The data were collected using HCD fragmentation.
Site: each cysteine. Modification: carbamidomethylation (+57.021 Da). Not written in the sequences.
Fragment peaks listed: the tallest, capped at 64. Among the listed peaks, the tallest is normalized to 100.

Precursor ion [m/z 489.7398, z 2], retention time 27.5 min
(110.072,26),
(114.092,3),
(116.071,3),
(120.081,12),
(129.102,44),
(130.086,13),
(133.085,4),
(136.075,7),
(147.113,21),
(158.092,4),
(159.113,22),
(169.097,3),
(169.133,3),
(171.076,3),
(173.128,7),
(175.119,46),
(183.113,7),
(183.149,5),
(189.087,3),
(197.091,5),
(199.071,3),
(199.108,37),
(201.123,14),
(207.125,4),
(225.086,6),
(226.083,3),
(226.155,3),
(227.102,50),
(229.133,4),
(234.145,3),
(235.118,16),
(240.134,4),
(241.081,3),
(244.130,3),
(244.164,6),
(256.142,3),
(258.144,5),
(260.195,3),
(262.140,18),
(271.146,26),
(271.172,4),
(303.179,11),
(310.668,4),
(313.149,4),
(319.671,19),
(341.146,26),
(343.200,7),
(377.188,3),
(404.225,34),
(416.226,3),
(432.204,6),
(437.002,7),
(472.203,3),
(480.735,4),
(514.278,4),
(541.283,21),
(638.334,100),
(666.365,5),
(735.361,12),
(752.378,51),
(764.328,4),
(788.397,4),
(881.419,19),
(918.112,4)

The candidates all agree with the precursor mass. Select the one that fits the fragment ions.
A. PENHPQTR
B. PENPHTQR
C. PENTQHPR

B - PENPHTQR. Count of matched b and y ions: 8 for A, 11 for B and 7 for C.

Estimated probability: 99%
Peak identities:
imm(H): 110.072
y1-17: 158.092
y1: 175.119
a2: 199.108
internal-PH-28: 207.125
b2: 227.102
internal-PH: 235.118
y4-18^2: 262.140
y4^2: 271.146
y2: 303.179
y5-18^2: 310.668
a3: 313.149
y5^2: 319.671
b3: 341.146
y3: 404.225
y7-18^2: 432.204
precursor-18^2: 480.735
y4: 541.283
y5: 638.334
y6: 752.378
y7: 881.419